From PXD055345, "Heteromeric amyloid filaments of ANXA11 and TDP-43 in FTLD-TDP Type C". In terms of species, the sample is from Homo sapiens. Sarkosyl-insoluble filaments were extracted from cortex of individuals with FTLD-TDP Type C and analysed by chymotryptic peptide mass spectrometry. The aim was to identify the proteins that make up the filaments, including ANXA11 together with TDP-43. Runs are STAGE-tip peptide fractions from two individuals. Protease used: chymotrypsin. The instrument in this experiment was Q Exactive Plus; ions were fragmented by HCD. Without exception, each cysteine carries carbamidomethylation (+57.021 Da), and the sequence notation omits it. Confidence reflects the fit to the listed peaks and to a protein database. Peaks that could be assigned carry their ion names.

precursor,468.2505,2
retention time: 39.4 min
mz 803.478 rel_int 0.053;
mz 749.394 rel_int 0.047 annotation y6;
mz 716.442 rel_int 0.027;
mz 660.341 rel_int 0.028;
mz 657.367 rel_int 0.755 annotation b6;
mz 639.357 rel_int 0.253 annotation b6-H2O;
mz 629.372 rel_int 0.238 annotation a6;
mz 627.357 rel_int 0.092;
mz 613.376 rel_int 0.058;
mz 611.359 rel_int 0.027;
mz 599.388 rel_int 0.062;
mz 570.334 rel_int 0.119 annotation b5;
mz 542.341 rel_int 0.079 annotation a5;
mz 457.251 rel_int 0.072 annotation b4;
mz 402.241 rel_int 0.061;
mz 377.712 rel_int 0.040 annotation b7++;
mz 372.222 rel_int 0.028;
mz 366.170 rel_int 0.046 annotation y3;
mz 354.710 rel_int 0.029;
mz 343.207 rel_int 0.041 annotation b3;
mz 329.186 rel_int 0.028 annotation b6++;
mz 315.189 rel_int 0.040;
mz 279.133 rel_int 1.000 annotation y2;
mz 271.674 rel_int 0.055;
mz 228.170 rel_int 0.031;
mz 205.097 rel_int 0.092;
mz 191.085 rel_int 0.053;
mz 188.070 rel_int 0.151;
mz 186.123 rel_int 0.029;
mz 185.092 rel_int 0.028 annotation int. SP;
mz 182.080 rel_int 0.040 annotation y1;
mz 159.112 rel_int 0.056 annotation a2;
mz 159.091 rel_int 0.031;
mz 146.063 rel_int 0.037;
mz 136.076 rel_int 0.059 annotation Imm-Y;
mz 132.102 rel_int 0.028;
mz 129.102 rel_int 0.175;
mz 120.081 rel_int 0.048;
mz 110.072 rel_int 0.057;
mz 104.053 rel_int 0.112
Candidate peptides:
#1 SVRNLSPY (confidence 99%)
Modifications: none
Formula: C41H66N12O13
Calculated mass: 934.4872 Da
Explained intensity: 67%
Bond coverage: 6 of 7
Protein match: Splicing factor, proline- and glutamine-rich (SFPQ, P23246)
Position in protein: 374-381
Neutral mass: 934.486 Da
Order taken from the database: S1-V2